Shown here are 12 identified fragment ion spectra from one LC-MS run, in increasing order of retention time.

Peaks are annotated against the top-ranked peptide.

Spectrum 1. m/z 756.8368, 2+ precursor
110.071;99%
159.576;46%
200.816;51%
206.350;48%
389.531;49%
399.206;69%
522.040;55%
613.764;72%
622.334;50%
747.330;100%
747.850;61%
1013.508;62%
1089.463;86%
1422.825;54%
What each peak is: 399.206 is y3 +HSR | 1089.463 is y9 | 613.764 is y10++ +H | 747.330 is parent-H2O++ | 110.071 is imm. H
Sequence: GLDHSSSWQDHSR via the M+1 peak
Confidence: fairly confident
Share of listed intensity explained: 47%
Backbone bonds with an ion: 3 of 12
Organism: Homo sapiens

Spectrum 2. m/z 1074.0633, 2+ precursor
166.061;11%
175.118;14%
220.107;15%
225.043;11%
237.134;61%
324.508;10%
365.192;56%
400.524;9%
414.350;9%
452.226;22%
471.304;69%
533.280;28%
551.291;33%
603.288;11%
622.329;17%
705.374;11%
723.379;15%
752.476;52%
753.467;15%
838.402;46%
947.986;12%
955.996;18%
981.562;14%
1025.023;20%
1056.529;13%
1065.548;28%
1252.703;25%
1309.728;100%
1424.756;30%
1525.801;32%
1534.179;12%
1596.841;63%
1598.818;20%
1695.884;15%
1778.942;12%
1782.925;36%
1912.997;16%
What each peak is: 175.118 is y1 +R | 471.304 is y4 +PKA | 752.476 is y7 +PAL | 1252.703 is y12 | 1309.728 is y13 +G | 1424.756 is y14 +D | 1525.801 is y15 +T | 1596.841 is y16 +A | 1695.884 is y17 +V | 1782.925 is y18 +S | 955.996 is y19++ +Q | 237.134 is b2 +VH | 365.192 is b3 +Q | 452.226 is b4 +S | 551.291 is b5 +V | 622.329 is b6 +A | 723.379 is b7 +T | 838.402 is b8 +D | 533.280 is b5-H2O | 705.374 is b7-H2O | 1065.548 is parent-NH3++
Sequence: VHQSVATDGPSSTQPALPKAR
Confidence: confident
Share of listed intensity explained: 79%
Backbone bonds with an ion: 11 of 20
Organism: Homo sapiens

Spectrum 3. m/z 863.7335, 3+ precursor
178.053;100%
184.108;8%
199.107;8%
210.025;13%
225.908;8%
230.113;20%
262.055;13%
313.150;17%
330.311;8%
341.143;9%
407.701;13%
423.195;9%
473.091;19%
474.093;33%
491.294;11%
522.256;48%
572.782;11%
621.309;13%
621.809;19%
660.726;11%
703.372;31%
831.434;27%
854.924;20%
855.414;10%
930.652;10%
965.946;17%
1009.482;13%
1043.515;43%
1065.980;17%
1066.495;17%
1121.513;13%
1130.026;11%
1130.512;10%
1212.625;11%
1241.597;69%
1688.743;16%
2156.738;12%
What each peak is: 491.294 is y4 | 703.372 is y6 +PD | 831.434 is y7 +Q | 1043.515 is y9 +PD | 522.256 is y9++ | 572.782 is y10++ +T | 1241.597 is y11 +P | 621.309 is y11++ | 407.701 is y7-NH3++ | 341.143 is PDQ internal | 621.809 is y11++ iso1
Sequence: ATTQNSEIC(cam)SGQAPTPDQPDTSKR
Confidence: fairly confident
Share of listed intensity explained: 40%
Backbone bonds with an ion: 6 of 23
Organism: Homo sapiens

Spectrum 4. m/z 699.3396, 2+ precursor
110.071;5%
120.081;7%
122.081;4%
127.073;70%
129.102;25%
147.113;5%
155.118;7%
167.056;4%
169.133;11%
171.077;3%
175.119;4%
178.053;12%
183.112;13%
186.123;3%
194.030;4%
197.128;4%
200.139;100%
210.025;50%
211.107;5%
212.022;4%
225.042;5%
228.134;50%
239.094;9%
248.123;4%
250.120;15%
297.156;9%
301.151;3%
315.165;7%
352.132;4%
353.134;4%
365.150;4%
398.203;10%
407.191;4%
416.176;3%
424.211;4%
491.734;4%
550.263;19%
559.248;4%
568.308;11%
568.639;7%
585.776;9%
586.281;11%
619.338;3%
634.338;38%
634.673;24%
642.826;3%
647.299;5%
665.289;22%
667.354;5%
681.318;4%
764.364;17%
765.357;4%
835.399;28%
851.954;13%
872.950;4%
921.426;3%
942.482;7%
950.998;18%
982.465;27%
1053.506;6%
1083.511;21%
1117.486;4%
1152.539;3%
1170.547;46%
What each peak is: 147.113 is y1 +K | 250.120 is y2 +C | 365.150 is y3 +D | 550.263 is y5 +GK | 665.289 is y6 +D | 764.364 is y7 +V | 835.399 is y8 +A | 982.465 is y9 +F | 491.734 is y9++ | 1083.511 is y10 +T | 1170.547 is y11 +S | 585.776 is y11++ | 228.134 is b2 +NL | 315.165 is b3 +S | 129.102 is y1-H2O | 1152.539 is y11-H2O | 211.107 is b2-NH3 | 297.156 is b3-H2O | 398.203 is b4-H2O | 200.139 is a2 | 186.123 is GK internal | 301.151 is DGK internal | 407.191 is STFA internal | 416.176 is DGKD internal | 120.081 is imm. F | 586.281 is y11++ iso1
Sequence: NLSTFAVDGKDCK
Confidence: confident
Share of listed intensity explained: 54%
Backbone bonds with an ion: 10 of 12

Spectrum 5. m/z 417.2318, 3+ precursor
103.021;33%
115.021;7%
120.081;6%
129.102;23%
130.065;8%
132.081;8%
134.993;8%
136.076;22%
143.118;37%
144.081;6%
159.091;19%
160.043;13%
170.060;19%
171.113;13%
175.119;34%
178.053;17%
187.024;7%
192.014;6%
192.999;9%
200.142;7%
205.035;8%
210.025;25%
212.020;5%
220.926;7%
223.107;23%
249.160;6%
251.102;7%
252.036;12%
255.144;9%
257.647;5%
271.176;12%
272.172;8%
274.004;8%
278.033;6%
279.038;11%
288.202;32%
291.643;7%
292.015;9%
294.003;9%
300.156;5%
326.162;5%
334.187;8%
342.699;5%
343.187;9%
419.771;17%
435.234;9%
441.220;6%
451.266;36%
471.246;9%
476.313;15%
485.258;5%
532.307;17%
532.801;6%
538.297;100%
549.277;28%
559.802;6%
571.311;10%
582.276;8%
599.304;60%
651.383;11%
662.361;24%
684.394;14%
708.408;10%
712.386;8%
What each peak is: 175.119 is y1 +R | 288.202 is y2 +I | 451.266 is y3 +Y | 538.297 is y4 +S | 651.383 is y5 +L | 708.408 is y6 +G | 532.307 is y9++ +RQA | 343.187 is b2 +WR | 471.246 is b3 +Q | 599.304 is b5 +AG | 300.156 is b5++ | 712.386 is b6 +L | 271.176 is y2-NH3 | 326.162 is b2-NH3 | 582.276 is b5-NH3 | 291.643 is b5-NH3++ | 571.311 is a5 | 684.394 is a6 | 143.118 is GL-CO internal | 171.113 is GL internal | 223.107 is SY-CO internal | 251.102 is SY internal | 136.076 is imm. Y | 159.091 is imm. W
Sequence: WRQAGLSYIR
Confidence: confident
Share of listed intensity explained: 54%
Backbone bonds with an ion: 9 of 9

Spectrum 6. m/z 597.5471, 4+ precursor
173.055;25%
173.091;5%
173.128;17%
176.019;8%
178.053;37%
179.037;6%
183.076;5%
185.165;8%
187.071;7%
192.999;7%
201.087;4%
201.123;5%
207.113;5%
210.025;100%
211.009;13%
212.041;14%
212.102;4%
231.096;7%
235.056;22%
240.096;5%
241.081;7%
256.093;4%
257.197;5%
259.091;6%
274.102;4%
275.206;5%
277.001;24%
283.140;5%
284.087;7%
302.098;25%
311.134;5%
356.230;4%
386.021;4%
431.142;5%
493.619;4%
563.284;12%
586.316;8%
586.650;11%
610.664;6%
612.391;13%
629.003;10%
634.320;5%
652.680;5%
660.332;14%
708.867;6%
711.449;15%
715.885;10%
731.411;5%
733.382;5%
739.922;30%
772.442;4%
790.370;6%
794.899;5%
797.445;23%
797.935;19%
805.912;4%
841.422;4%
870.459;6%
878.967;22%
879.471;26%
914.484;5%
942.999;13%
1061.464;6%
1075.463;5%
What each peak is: 275.206 is y2 +KK | 612.391 is y5 +SHL | 711.449 is y6 +V | 356.230 is y6++ | 739.922 is y14++ | 493.619 is y14+++ | 797.445 is y15++ +D | 878.967 is y16++ +Y | 586.316 is y16+++ | 914.484 is y17++ +A | 942.999 is y18++ +G | 629.003 is y18+++ | 652.680 is y19+++ +A | 173.055 is b2 +DG | 302.098 is b3 +E | 431.142 is b4 +E | 257.197 is y2-H2O | 731.411 is y14-NH3++ | 870.459 is y16-NH3++ | 284.087 is b3-H2O | 274.102 is a3 | 586.650 is y16+++ iso1 | 879.471 is y16++ iso1
Sequence: DGEEAGAYDGPRTADGIVSHLKK via the M+1 peak
Confidence: confident
Share of listed intensity explained: 38%
Backbone bonds with an ion: 11 of 22

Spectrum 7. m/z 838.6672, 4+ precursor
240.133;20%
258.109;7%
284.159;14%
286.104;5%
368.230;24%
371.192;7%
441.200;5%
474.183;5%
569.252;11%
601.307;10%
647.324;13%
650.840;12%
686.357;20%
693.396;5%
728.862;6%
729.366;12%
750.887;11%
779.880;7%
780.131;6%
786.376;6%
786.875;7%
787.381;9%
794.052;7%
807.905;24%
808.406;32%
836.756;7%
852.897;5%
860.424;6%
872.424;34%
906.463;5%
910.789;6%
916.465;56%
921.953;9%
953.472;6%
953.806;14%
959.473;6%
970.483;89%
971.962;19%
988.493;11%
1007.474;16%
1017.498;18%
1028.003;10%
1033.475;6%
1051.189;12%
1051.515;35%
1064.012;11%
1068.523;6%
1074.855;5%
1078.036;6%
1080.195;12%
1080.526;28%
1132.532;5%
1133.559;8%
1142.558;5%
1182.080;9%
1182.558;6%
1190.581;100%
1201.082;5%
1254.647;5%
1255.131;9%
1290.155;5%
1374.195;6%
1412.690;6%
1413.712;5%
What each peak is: 601.307 is y10++ | 650.840 is y11++ +V | 686.357 is y12++ +A | 750.887 is y13++ +E | 807.905 is y14++ +N | 872.424 is y15++ +E | 921.953 is y16++ +V | 970.483 is y17++ +P | 647.324 is y17+++ | 1028.003 is y18++ +D | 1190.581 is y21++ +PEV | 794.052 is y21+++ | 1254.647 is y22++ +K | 836.756 is y22+++ | 1290.155 is y23++ +A | 860.424 is y23+++ | 1374.195 is y25++ +PA | 916.465 is y25+++ | 959.473 is y26+++ +E | 988.493 is y27+++ +S | 1017.498 is y28+++ +S | 1051.189 is y29+++ +T | 1080.195 is y30+++ +S | 1412.690 is b14 | 1068.523 is y19-H2O++ | 1133.559 is y20-NH3++ | 1182.080 is y21-NH3++ | 284.159 is b3-H2O | 371.192 is b4-H2O | 240.133 is PAA internal | 368.230 is PAAK internal | 441.200 is PEVD internal | 808.406 is y14++ iso1 | 1051.515 is y29+++ iso1 | 1080.526 is y30+++ iso1
Sequence: LSTSSEPAAKPEVDPVENEAVAPEFTNRNPR
Confidence: confident
Share of listed intensity explained: 76%
Backbone bonds with an ion: 18 of 30
Organism: Homo sapiens

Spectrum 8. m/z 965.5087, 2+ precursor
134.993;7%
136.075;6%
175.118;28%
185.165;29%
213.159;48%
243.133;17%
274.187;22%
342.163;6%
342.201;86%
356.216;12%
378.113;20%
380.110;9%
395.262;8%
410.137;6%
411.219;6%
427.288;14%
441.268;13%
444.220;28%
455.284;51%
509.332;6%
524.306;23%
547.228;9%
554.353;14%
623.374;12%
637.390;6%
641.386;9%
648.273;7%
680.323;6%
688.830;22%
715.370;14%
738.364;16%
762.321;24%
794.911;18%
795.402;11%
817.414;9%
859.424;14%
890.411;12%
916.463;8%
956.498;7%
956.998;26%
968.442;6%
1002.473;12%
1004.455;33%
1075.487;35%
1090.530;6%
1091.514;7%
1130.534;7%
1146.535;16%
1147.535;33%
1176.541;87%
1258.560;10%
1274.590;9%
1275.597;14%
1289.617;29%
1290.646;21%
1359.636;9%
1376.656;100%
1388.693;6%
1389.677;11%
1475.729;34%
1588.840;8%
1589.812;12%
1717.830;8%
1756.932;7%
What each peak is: 175.118 is y1 +R | 444.220 is y4 +PGD | 547.228 is y5 +C | 648.273 is y6 +T | 762.321 is y7 +N | 890.411 is y8 +K | 1004.455 is y9 +N | 1075.487 is y10 +A | 1176.541 is y11 +T | 1289.617 is y12 +I | 1376.656 is y13 +S | 688.830 is y13++ | 1475.729 is y14 +V | 738.364 is y14++ | 794.911 is y15++ +L | 1717.830 is y16 +E | 859.424 is y16++ | 213.159 is b2 +VL | 342.201 is b3 +E | 455.284 is b4 +L | 554.353 is b5 +V | 641.386 is b6 +S | 1359.636 is y13-NH3 | 680.323 is y13-NH3++ | 623.374 is b6-H2O | 185.165 is a2 | 427.288 is a4 | 956.498 is parent-H2O++ | 956.998 is parent-NH3++ | 243.133 is LE internal | 356.216 is LEL internal
Sequence: VLELVSITANKNTCPGDR
Confidence: confident
Share of listed intensity explained: 70%
Backbone bonds with an ion: 14 of 17

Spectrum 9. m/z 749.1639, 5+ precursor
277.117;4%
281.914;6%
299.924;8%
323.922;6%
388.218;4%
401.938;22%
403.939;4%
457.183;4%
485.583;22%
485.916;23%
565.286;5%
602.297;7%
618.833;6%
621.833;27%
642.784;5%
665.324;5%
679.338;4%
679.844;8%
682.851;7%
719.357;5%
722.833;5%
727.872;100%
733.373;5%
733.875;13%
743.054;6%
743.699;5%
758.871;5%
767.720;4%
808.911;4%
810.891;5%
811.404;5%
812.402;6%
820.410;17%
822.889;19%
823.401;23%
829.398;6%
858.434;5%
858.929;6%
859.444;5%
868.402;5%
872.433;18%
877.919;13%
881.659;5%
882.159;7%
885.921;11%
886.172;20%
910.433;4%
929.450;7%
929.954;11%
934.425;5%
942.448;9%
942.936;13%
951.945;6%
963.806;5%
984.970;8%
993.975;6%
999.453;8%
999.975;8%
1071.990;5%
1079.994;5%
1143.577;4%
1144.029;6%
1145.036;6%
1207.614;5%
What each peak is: 602.297 is y4 | 565.286 is y9++ | 621.833 is y10++ +L | 679.338 is y11++ +D | 727.872 is y12++ +P | 485.583 is y12+++ | 820.410 is y14++ +GQ | 877.919 is y15++ +D | 942.448 is y16++ +E | 999.453 is y17++ +N | 910.433 is b9 | 1207.614 is b12 +LLA | 758.871 is b15++ +HDG | 822.889 is b16++ +Q | 872.433 is b17++ +V | 929.450 is b18++ +N | 993.975 is b19++ +E | 1079.994 is b21++ +DG | 1144.029 is b22++ +Q | 719.357 is y12-NH3++ | 811.404 is y14-H2O++ | 984.970 is b19-H2O++ | 485.916 is y12+++ iso1 | 679.844 is y11++ iso1 | 929.954 is b18++ iso1
Sequence: SIAAC(cam)HNVGLLAHDGQVNEDGQPDLGKARDYYTR via the M+1 peak
Confidence: fairly confident
Share of listed intensity explained: 55%
Backbone bonds with an ion: 14 of 33
Organism: Homo sapiens

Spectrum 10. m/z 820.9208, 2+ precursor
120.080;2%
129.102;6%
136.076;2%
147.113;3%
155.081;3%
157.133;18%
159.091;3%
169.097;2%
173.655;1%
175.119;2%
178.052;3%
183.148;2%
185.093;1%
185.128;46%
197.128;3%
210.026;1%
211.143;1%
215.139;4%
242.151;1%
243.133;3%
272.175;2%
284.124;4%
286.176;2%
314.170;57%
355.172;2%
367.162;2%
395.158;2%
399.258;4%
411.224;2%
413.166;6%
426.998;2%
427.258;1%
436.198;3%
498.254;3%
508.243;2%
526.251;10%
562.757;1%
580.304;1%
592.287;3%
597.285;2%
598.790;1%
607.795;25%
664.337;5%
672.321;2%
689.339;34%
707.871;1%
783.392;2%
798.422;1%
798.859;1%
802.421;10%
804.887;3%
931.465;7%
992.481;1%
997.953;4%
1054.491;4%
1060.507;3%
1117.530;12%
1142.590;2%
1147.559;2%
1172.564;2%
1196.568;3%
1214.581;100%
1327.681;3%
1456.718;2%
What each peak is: 175.119 is y1 +R | 436.198 is y4 +CSA | 592.287 is y6 +GV | 689.339 is y7 +P | 802.421 is y8 +L | 931.465 is y9 +E | 1060.507 is y10 +E | 1117.530 is y11 +G | 1214.581 is y12 +P | 607.795 is y12++ | 664.337 is y13++ +I | 1456.718 is y14 +E | 185.128 is b2 +AL | 314.170 is b3 +E | 427.258 is b4 +I | 1196.568 is y12-H2O | 598.790 is y12-H2O++ | 157.133 is a2 | 286.176 is a3 | 399.258 is a4 | 155.081 is PG internal | 183.148 is IP-CO internal | 211.143 is IP internal | 215.139 is LE-CO internal | 243.133 is LE internal | 284.124 is PGE internal | 413.166 is PGEE internal | 526.251 is PGEEL internal
Sequence: ALEIPGEELPGVCSAR
Confidence: confident
Share of listed intensity explained: 82%
Backbone bonds with an ion: 11 of 15
Organism: Homo sapiens

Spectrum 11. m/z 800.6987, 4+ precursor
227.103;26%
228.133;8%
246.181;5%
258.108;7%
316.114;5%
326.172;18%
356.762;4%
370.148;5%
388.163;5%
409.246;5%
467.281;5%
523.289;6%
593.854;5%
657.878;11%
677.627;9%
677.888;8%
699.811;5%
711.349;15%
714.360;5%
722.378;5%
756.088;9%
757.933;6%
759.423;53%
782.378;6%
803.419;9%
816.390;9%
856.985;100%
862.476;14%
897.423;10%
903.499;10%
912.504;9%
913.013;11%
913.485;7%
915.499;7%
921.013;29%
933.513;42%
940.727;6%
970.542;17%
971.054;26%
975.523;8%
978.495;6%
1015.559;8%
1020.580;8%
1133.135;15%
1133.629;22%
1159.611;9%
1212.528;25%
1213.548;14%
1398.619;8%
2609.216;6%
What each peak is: 593.854 is y11++ | 657.878 is y12++ +Q | 757.933 is y14++ +TV | 856.985 is y16++ +PT | 921.013 is y17++ +Q | 970.542 is y18++ +V | 1133.135 is y21++ +PEV | 862.476 is b8 | 933.513 is b9 +A | 1159.611 is b11 +PE | 912.504 is y17-NH3++ | 915.499 is b9-H2O | 326.172 is PEV internal | 913.013 is y17-NH3++ iso1 | 1133.629 is y21++ iso1
Sequence: VLHALQEAAPEVVQPTTVQSSTIPSLLRGR via the M+2 peak
Confidence: fairly confident
Share of listed intensity explained: 47%
Backbone bonds with an ion: 9 of 29
Organism: Homo sapiens

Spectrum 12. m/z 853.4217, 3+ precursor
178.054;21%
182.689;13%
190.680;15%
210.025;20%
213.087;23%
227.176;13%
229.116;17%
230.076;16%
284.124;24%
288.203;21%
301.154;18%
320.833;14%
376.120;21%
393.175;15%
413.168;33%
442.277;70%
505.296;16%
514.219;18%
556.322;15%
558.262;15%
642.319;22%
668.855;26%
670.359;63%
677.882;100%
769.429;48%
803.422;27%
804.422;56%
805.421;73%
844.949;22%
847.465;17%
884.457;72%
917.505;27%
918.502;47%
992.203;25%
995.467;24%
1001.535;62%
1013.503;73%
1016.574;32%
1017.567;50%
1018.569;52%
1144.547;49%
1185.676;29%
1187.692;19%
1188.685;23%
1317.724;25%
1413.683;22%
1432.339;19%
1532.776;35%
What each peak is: 288.203 is y2 +LR | 442.277 is y4 +PG | 556.322 is y5 +N | 670.359 is y6 +N | 769.429 is y7 +V | 884.457 is y8 +D | 1013.503 is y9 +E | 1144.547 is y10 +M | 230.076 is b2 +ND | 514.219 is b5 +GNL | 642.319 is b6 +K | 1001.535 is b9 +VIF | 1413.683 is b13 | 284.124 is PDA internal | 413.168 is PDAE internal
Sequence: NDGNLKVIFPDAEMEDVNNPGLR via the M+1 peak
Confidence: confident
Share of listed intensity explained: 39%
Backbone bonds with an ion: 12 of 22
Organism: Homo sapiens

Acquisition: The study's record names Homo sapiens and Mus musculus. Protein digestion was performed with trypsin. Acquisition was done on Q Exactive.